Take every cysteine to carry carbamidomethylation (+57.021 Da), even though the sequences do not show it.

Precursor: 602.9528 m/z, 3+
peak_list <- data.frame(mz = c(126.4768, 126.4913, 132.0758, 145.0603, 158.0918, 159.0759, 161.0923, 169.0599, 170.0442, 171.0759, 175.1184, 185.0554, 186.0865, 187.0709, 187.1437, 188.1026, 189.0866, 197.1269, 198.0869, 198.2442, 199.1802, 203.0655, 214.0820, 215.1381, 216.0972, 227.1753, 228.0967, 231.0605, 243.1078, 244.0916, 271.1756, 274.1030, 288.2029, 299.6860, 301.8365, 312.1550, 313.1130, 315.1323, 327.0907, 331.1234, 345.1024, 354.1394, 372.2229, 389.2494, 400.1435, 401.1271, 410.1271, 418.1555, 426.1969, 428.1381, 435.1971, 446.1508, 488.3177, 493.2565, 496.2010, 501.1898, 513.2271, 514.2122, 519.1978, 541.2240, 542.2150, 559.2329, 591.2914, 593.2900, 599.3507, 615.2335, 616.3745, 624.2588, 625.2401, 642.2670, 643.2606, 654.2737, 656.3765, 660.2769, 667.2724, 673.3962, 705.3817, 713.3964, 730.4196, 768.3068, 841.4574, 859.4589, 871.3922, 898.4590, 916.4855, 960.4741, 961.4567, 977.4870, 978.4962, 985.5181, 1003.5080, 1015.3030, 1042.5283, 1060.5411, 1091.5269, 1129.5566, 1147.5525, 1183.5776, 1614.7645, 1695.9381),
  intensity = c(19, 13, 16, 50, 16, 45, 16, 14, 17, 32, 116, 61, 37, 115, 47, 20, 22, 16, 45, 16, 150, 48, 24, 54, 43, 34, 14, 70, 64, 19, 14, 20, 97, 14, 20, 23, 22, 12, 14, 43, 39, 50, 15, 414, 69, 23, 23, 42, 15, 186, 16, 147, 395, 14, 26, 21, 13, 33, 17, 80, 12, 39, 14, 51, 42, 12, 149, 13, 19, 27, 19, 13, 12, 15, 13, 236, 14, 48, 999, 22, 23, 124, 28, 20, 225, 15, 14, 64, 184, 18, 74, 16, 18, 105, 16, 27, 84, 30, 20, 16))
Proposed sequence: DDNTLTSGSGEGGQVTLR
Reliability: 0.99
Modifications: none; Precursor error: -1.4 ppm; Backbone bonds with an ion: 16 of 17; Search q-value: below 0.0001; From protein: D-3-phosphoglycerate dehydrogenase (SMACR_03452, A0A8S8ZXM4); Protein positions: 482-499
Matched peaks: 145.0603 [int(SG)] | 158.0918 [y1-NH3] | 159.0759 [int(GE-CO)] | 161.0923 [int(TS-CO)] | 169.0599 [int(GE-H2O)] | 171.0759 [int(TS-H2O)] | 175.1184 [y1] | 186.0865 [int(GQ)] | 187.0709 [int(GE)] | 187.1437 [int(TL-CO)] | 188.1026 [int(NT-CO)] | 189.0866 [int(TS)] | 197.1269 [int(TL-H2O)] | 198.0869 [int(NT-H2O)] | 203.0655 [a2] | 215.1381 [int(TL)] | 216.0972 [int(NT)] | 231.0605 [b2] | 243.1078 [int(GGQ)] | 244.0916 [int(GEG)] | 271.1756 [y2-NH3] | 274.1030 [int(SGE)] | 288.2029 [y2] | 299.6860 [y5-H2O++] | 313.1130 [int(DNT-H2O)] | 327.0907 [b3-H2O] | 331.1234 [int(DNT)] | 345.1024 [b3] | 372.2229 [y3-NH3] | 389.2494 [y3] | 418.1555 [a4] | 428.1381 [b4-H2O] | 446.1508 [b4] | 488.3177 [y4] | 493.2565 [y10-H2O++] | 541.2240 [b5-H2O] | 559.2329 [b5] | 599.3507 [y5-NH3] | 616.3745 [y5] | 642.2670 [b6-H2O] | 643.2606 [b6-NH3] | 656.3765 [y6-NH3] | 660.2769 [b6] | 673.3962 [y6] | 713.3964 [y7-NH3] | 730.4196 [y7] | 841.4574 [y8-H2O] | 859.4589 [y8] | 916.4855 [y9] | 1003.5080 [y10] | 1042.5283 [y11-H2O] | 1060.5411 [y11] | 1129.5566 [y12-H2O] | 1147.5525 [y12]

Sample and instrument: The analysed material came from Sordaria macrospora. The sample: strain: R19027 (wild type); genotype: wild type; genome: PRJNA391581; material: mycelium; time: 7 days; medium: BMM liquid medium; method: trypsin digestion, pH 8. Protein digestion was performed with trypsin.